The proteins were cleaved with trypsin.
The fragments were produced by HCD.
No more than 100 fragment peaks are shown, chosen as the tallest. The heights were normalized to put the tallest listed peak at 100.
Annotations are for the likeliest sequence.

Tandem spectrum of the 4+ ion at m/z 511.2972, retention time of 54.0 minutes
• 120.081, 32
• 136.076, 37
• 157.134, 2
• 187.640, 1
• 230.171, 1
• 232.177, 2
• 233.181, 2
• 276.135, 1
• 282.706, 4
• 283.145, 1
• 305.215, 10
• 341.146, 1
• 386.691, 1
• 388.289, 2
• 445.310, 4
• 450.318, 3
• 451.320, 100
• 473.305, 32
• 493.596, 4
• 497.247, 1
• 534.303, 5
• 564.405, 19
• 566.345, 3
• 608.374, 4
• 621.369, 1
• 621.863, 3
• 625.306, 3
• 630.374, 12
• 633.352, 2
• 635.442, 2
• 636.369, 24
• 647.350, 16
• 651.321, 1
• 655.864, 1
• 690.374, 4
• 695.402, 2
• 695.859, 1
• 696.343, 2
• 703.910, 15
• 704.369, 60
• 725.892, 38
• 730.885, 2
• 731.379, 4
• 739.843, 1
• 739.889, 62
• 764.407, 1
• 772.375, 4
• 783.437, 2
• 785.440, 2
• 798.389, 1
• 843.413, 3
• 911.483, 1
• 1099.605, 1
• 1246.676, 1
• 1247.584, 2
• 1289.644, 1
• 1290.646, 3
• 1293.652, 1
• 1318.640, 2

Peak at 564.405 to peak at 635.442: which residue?
The residue matching the gap of 71.037 is alanine (A), residue mass 71.037.

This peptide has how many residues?
12 residues long.

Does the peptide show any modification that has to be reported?
Yes, the following: a TMTpro tag on the N-terminus and a TMTpro tag on K12.

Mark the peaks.
y1 +K(tmtpro) = 451.320, y2 +L = 564.405, y2^2 = 282.706, y3 +A = 635.442, y7^2 = 566.345, y8^2 +Q = 630.374, y9^2 +F = 703.910, y10^2 +Y = 785.440, b2 +(tmtpro)-PA = 473.305, b3 +Y = 636.369, b4 +F = 783.437, b6^2 +QR = 534.303, b8^2 +PE = 647.350, b9^2 +N = 704.369, b10^2 +A = 739.889, y8-H2O^2 = 621.369, y8-NH3^2 = 621.863, y9-NH3^2 = 695.402, b9-NH3^2 = 695.859, b10-H2O^2 = 730.885, b10-NH3^2 = 731.379, a2 = 445.310, a3 = 608.374, internal-FQ = 276.135, internal-PEN = 341.146, internal-RPEN = 497.247, imm(F) = 120.081, imm(Y) = 136.076, tag ion = 305.215

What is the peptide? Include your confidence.
(tmtpro)-PAYFQRPENALK(tmtpro) (firm, 99%)

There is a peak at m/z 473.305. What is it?
m/z 473.305 is assigned as b2, that is, the first 2 residues (PA), charge 1+.

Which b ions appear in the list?
b2, b3, b4, b6, b8, b9 and b10.

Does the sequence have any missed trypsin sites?
Missed sites: 0.

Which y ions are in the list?
y1, y2, y3, y7, y8, y9 and y10.